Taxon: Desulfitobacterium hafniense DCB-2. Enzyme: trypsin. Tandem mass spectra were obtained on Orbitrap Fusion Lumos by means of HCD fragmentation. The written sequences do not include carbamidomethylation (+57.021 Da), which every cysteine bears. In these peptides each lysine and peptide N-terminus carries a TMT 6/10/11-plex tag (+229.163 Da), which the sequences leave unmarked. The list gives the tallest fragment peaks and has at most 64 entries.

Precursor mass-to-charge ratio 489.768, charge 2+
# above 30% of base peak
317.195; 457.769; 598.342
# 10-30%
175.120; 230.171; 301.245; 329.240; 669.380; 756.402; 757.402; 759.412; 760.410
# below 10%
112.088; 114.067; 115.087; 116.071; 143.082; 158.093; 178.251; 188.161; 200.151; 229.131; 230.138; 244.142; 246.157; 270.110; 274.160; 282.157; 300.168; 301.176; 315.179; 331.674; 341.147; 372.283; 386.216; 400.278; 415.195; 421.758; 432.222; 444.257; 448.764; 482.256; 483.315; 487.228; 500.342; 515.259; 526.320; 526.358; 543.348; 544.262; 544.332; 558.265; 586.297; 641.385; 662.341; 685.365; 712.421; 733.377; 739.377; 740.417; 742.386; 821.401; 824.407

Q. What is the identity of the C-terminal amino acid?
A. Arginine (R)

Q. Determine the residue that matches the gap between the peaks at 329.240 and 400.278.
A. For a gap of 71.038, the match is alanine (A), with residue mass 71.037.

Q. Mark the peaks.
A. 112.09 is imm. R-NH3 | 158.09 is y1-NH3 | 175.12 is y1 | 229.13 is y2-NH3 | 230.17 is whole tag | 246.16 is y2 | 300.17 is y3-NH3 | 301.25 is a1 | 317.20 is y3 | 329.24 is b1 | 372.28 is a2 | 400.28 is b2 | 415.20 is y4-NH3 | 432.22 is y4 | 457.77 is parent-CH4SO²⁺ | 483.32 is b3-CH4SO | 515.26 is y5-CH4SO | 586.30 is y6-CH4SO | 598.34 is b4-CH4SO | 662.34 is b4 | 669.38 is b5-CH4SO | 733.38 is b5 | 740.42 is b6-CH4SO

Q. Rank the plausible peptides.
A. VAM[+15.9949]DAAR, probability 99%

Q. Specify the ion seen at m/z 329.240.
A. You are looking at b1 at m/z 329.240, which corresponds to the first residue (V), charge 1+.